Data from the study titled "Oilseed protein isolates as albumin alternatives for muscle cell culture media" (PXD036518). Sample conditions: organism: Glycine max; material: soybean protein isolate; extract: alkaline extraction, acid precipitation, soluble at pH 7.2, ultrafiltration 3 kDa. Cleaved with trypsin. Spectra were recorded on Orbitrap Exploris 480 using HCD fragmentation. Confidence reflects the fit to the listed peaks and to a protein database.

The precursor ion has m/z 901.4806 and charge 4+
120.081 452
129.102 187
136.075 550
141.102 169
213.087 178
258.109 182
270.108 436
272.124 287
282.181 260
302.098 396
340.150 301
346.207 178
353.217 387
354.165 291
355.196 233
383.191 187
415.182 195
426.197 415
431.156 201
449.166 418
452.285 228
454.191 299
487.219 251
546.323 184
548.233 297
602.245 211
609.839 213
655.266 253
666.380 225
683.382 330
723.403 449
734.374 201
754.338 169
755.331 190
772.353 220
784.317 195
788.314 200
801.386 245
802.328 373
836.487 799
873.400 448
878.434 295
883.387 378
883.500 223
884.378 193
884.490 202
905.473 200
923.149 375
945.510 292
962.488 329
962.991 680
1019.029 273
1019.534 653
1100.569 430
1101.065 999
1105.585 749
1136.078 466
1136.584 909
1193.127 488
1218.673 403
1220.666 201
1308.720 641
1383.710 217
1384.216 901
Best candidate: APIAVGDVIPDGILAYLDEEN[+0.9840]KPQTVSIHSLAAGK (prob. 0.80) / APIAVGDVIPDGILAYLDEENKPQTVSIHSLAAGK picked at isotope +1 (prob. 0.10)
The 1 Da shift has two readings: isotope or deamidation.
Protein: Glutaredoxin-dependent peroxiredoxin (LOC100499771, C6SWE0)
Measured neutral mass: 3601.893 Da
Assigned peaks for the first candidate: 129.102 (y1-H2O); 136.075 (imm Y); 141.102 (a2); 213.087 (internal-PD); 270.108 (internal-PDG); 272.124 (internal-VGD); 282.181 (b3); 346.207 (y4); 353.217 (b4); 383.191 (internal-IPDG); 452.285 (b5); 546.323 (y6); 683.382 (y7); 723.403 (b8); 734.374 (y20(3+)); 836.487 (b9); 883.500 (y9); 905.473 (y17(2+)); 923.149 (y26(3+)); 962.991 (y18(2+)); 1019.534 (y19(2+)); 1101.065 (y20(2+)); 1105.585 (b12); 1136.584 (y21(2+)); 1193.127 (y22(2+)); 1218.673 (b13); 1308.720 (y13); 1384.216 (y26(2+))